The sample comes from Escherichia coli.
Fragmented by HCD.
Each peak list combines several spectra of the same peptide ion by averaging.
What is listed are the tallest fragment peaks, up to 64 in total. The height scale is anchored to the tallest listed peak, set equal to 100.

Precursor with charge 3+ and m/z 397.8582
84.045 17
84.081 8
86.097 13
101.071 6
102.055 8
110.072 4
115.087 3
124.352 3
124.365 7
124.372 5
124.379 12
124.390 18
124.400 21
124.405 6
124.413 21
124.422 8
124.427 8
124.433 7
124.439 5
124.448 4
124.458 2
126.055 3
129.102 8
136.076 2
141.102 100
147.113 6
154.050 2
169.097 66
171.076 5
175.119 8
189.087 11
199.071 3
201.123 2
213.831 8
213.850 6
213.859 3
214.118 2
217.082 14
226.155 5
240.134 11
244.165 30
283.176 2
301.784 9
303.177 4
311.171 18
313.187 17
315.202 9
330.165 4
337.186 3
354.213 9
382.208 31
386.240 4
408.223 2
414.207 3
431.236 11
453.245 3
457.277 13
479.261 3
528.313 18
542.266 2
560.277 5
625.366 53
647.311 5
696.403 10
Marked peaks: 175.119: y(1), 303.177: y(2), 431.236: y(3), 560.277: y(4), 647.311: y(5), 217.082: b(2), 330.165: b(3), 414.207: y(3)-NH3, 542.266: y(4)-H2O, 199.071: b(2)-H2O, 189.087: a(2), 84.045: immonium E-H2O, 86.097: immonium L/I, 101.071: immonium Q, 102.055: immonium E
Interpretation: SELSQSEQQR - 0.90
Elemental formula: C46H78N16O21
Calculated monoisotopic mass: 1190.5527 Da
Share of listed intensity explained: 16%
Bond coverage: 7 of 9
From protein: Phage shock protein B (pspB, P0AFM9)
Location: 33-42
Protein's organism: Escherichia coli
Order not shown by the fragments: S1-E2, S4-Q5